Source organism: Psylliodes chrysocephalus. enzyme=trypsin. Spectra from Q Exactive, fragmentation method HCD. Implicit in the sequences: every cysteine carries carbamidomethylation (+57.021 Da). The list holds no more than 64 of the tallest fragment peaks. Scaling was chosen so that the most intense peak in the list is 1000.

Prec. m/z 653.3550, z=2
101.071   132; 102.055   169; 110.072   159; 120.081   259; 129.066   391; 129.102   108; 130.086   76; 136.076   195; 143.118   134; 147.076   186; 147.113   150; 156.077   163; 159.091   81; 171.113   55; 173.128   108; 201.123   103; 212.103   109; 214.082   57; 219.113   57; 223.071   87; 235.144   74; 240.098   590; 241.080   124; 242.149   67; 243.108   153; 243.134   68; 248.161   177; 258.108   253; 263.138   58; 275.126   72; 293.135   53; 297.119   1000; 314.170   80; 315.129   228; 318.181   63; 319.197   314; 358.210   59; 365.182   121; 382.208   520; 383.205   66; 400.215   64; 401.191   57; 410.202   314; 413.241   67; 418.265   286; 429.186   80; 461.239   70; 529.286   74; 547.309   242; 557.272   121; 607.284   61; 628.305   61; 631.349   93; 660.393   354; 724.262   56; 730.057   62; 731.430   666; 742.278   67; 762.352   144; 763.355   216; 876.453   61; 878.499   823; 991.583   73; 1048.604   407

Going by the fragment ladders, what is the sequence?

Precursor m/z = 653.3550, charge = 2+, neutral mass = 1304.695 Da.

y series, read from the C-terminus, starting from water plus a proton (19.018):
y1 147.113: +128.095 = K
y2 248.161: +101.048 = T
y3 319.197: +71.036 = A
y4 418.265: +99.068 = V
y5 547.309: +129.044 = E
y6 660.393: +113.084 = L/I
y7 731.430: +71.037 = A
y8 878.499: +147.069 = F
y9 991.583: +113.084 = L/I
y10 1048.604: +57.021 = G
Last y ion to whole peptide (MH+): 257.10 = a gap that may be A + W, or C(+57.02) + P, or E + Q (this step gives no order)

Starting from a proton (1.007), the b series reads from the N-terminus:
b2 258.108: +257.101 = a gap that may be A + W, or C(+57.02) + P, or E + Q (this step gives no order)
b3 315.129: +57.021 = G

The steps fix [257.101 Da]GLFALEVATK, where a mass stands for residues that they leave open. Read L as L or I.

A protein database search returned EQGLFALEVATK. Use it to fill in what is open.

EQ weighs 257.101, for the gap of 257.101.
Peptide mass: 1304.698 Da (calculated).

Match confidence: firm, 99%
What each peak is: 147.113 = y1, 248.161 = y2, 319.197 = y3, 418.265 = y4, 547.309 = y5, 660.393 = y6, 731.430 = y7, 878.499 = y8, 991.583 = y9, 1048.604 = y10, 258.108 = b2, 315.129 = b3, 129.102 = y1-H2O, 130.086 = y1-NH3, 240.098 = b2-H2O, 241.080 = b2-NH3, 297.119 = b3-H2O, 410.202 = b4-H2O, 557.272 = b5-H2O, 628.305 = b6-H2O, 102.055 = a1, 143.118 = internal GL-CO, 171.113 = internal GL, 219.113 = internal FA, 243.134 = internal LE, 314.170 = internal ALE, 318.181 = internal GLF, 413.241 = internal ALEV, 461.239 = internal FALE, 101.071 = imm. Q, 120.081 = imm. F